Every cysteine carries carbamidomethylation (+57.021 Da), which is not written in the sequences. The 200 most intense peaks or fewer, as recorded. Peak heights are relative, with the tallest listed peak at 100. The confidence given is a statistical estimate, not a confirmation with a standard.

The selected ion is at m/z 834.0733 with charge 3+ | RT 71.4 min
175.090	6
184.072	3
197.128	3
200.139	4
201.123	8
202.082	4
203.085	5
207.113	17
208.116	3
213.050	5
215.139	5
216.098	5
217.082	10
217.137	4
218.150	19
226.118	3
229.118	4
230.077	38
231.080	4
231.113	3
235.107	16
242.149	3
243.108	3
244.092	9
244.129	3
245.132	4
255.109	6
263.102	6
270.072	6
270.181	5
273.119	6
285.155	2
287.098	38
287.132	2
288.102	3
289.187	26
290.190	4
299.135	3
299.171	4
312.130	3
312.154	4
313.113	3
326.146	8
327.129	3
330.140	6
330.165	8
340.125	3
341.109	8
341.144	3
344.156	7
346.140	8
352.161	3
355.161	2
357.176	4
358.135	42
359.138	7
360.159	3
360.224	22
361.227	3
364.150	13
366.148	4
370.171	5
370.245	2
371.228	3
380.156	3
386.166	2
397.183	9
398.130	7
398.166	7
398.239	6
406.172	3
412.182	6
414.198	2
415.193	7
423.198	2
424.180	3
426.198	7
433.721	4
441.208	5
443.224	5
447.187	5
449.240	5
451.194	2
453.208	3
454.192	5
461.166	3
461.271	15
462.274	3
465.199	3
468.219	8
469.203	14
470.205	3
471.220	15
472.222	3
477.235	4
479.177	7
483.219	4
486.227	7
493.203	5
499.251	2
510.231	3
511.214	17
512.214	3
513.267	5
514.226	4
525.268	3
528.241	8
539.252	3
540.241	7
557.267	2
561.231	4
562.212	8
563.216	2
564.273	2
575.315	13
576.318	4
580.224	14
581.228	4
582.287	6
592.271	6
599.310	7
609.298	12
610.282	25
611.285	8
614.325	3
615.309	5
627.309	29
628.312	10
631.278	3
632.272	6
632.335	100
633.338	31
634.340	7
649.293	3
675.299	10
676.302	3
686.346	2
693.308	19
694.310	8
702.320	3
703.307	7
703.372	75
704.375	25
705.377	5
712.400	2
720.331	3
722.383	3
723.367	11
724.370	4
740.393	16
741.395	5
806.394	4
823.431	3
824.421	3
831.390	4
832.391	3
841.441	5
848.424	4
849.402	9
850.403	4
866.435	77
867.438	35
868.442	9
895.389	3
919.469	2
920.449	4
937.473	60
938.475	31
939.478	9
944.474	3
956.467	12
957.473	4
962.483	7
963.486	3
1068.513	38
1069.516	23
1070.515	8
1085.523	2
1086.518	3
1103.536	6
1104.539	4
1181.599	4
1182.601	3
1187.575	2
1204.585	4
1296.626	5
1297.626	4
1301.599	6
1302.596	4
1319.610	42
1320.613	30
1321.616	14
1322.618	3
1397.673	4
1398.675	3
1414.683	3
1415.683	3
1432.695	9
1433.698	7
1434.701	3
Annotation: [(218.15, "y2 +AK"), (289.19, "y3 +A"), (360.22, "y4 +A"), (461.27, "y5 +T"), (575.32, "y6 +N"), (632.34, "y7 +G"), (703.37, "y8 +A"), (866.44, "y9 +Y"), (433.72, "y9 2+"), (937.47, "y10 +A"), (1068.51, "y11 +M"), (1181.60, "y12 +I"), (1296.63, "y13 +D"), (1397.67, "y14 +T"), (230.08, "b2 +ND"), (287.10, "b3 +G"), (358.14, "b4 +A"), (471.22, "b5 +L"), (528.24, "b6 +G"), (627.31, "b7 +V"), (740.39, "b8 +I"), (841.44, "b9 +T"), (956.47, "b10 +D"), (1103.54, "b11 +F"), (1204.59, "b12 +T"), (1319.61, "b13 +D"), (1432.70, "b14 +I"), (200.14, "y2-H2O"), (201.12, "y2-NH3"), (614.33, "y7-H2O"), (615.31, "y7-NH3"), (686.35, "y8-NH3"), (848.42, "y9-H2O"), (849.40, "y9-NH3"), (919.47, "y10-H2O"), (920.45, "y10-NH3"), (213.05, "b2-NH3"), (270.07, "b3-NH3"), (340.13, "b4-H2O"), (341.11, "b4-NH3"), (453.21, "b5-H2O"), (454.19, "b5-NH3"), (510.23, "b6-H2O"), (511.21, "b6-NH3"), (609.30, "b7-H2O"), (610.28, "b7-NH3"), (722.38, "b8-H2O"), (723.37, "b8-NH3"), (823.43, "b9-H2O"), (824.42, "b9-NH3"), (1085.52, "b11-H2O"), (1086.52, "b11-NH3"), (1301.60, "b13-H2O"), (1414.68, "b14-H2O"), (202.08, "a2"), (330.14, "a4"), (443.22, "a5"), (599.31, "a7"), (712.40, "a8"), (175.09, "int. MA-CO"), (197.13, "int. IT-H2O"), (203.09, "int. MA"), (207.11, "int. AY-CO"), (215.14, "int. IT"), (216.10, "int. NT"), (217.08, "int. TD"), (217.14, "int. IM-CO"), (226.12, "int. TAA-H2O"), (229.12, "int. DI"), (235.11, "int. AY"), (242.15, "int. GAL"), (243.11, "int. AGN"), (244.09, "int. DGA"), (244.13, "int. TAA"), (245.13, "int. IM"), (255.11, "int. GNT-H2O"), (263.10, "int. DF"), (270.18, "int. LGV"), (273.12, "int. GNT"), (287.13, "int. NTA"), (299.17, "int. GALG"), (312.15, "int. ITD-H2O"), (330.17, "int. ITD"), (344.16, "int. AGNT"), (346.14, "int. TDF-H2O"), (357.18, "int. DGAL"), (360.16, "int. DIM"), (364.15, "int. TDF"), (366.15, "int. MAY"), (371.23, "int. GVIT"), (406.17, "int. YAGN"), (465.20, "int. TDFT"), (477.24, "int. ITDF"), (479.18, "int. DFTD"), (208.12, "int. AY-CO 13C"), (231.08, "b2 13C"), (288.10, "b3 13C"), (290.19, "y3 13C"), (359.14, "b4 13C"), (361.23, "y4 13C"), (462.27, "y5 13C"), (472.22, "b5 13C"), (512.21, "b6-NH3 13C"), (576.32, "y6 13C"), (611.29, "b7-NH3 13C"), (628.31, "b7 13C"), (633.34, "y7 13C"), (634.34, "y7 13C2"), (704.38, "y8 13C"), (705.38, "y8 13C2"), (724.37, "b8-NH3 13C"), (741.40, "b8 13C"), (850.40, "y9-NH3 13C"), (867.44, "y9 13C"), (868.44, "y9 13C2"), (938.48, "y10 13C"), (939.48, "y10 13C2"), (957.47, "b10 13C"), (1069.52, "y11 13C"), (1070.52, "y11 13C2"), (1104.54, "b11 13C"), (1182.60, "y12 13C"), (1297.63, "y13 13C"), (1302.60, "b13-H2O 13C"), (1320.61, "b13 13C"), (1321.62, "b13 13C2"), (1322.62, "b13 13C3"), (1398.68, "y14 13C"), (1415.68, "b14-H2O 13C"), (1433.70, "b14 13C"), (1434.70, "b14 13C2")]
Leading candidate: NDGALGVITDFTDIMAYAGNTAAAK
P(correct): 99%
Formula: C108H170N28O38S; Calculated mass: 2499.1952 Da; Error: +1.2 ppm; Intensity explained: 81%; Backbone bonds with an ion: 22 of 24; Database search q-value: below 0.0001; From protein: Major outer membrane protein OmpU (ompU, B6END2); Species: Aliivibrio salmonicida; Measured neutral mass: 2499.198 Da; Order not fixed by the main ion series: N1-D2, A24-K25

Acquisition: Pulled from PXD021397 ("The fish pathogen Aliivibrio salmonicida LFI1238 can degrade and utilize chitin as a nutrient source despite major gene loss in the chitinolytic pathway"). The sample was sourced from Aliivibrio salmonicida LFI1238. Sample details: strain: LFI1238; medium: minimal medium with 1% beta-chitin as sole carbon source; time: mid-exponential phase. Digest: trypsin. For these measurements the instrument was Q Exactive and fragmentation was done by HCD.